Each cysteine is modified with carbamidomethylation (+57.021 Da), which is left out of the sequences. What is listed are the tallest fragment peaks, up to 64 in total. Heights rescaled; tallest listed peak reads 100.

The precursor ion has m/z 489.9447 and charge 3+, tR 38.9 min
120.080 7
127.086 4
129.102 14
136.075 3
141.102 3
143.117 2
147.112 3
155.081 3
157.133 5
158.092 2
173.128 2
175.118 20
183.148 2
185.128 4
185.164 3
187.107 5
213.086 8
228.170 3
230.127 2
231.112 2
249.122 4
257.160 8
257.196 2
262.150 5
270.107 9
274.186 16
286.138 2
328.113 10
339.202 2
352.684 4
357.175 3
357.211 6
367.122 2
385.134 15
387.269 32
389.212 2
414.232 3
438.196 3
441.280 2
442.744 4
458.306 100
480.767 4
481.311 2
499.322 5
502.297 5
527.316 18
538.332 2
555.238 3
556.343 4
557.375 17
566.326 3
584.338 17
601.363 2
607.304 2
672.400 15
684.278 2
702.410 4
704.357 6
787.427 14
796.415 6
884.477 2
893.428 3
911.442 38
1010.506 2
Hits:
#1 KVEGLGPDDVAIVR | confident, 99%
Formula: C64H110N18O21
Intensity explained: 80%
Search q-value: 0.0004
Protein: Filamin-A-like (LOC116305872, A0A6P8IWE9)
Protein positions: 1425-1438
Observed mass: 1466.812 Da
Residues whose order the peaks leave open: K1-V2
Fragment annotation:
| m/z | ion |
|---|---|
| 127.086 | int GP-CO |
| 155.081 | int GP |
| 157.133 | int AI-CO |
| 158.092 | y1-NH3 |
| 175.118 | y1 |
| 185.128 | int AI |
| 213.086 | int PD |
| 228.170 | b2 |
| 257.160 | y2-NH3 |
| 270.107 | int GPD |
| 274.186 | y2 |
| 286.138 | int VEG |
| 328.113 | int PDD |
| 339.202 | b3-H2O |
| 357.175 | int EGLG |
| 357.211 | b3 |
| 385.134 | int GPDD |
| 387.269 | y3 |
| 414.232 | b4 |
| 441.280 | y4-NH3 |
| 442.744 | y8 2+ |
| 458.306 | y4 |
| 499.322 | a5 |
| 527.316 | b5 |
| 556.343 | a6 |
| 557.375 | y5 |
| 566.326 | b6-H2O |
| 584.338 | b6 |
| 672.400 | y6 |
| 787.427 | y7 |
| 796.415 | b8 |
| 884.477 | y8 |
| 893.428 | b9-H2O |
| 911.442 | b9 |
| 1010.506 | b10 |

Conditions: The sample derives from Actinia fragacea. The sample: extract: SDT buffer protein extract, trypsin digest. enzyme=trypsin. Acquisition instrument: Q Exactive HF.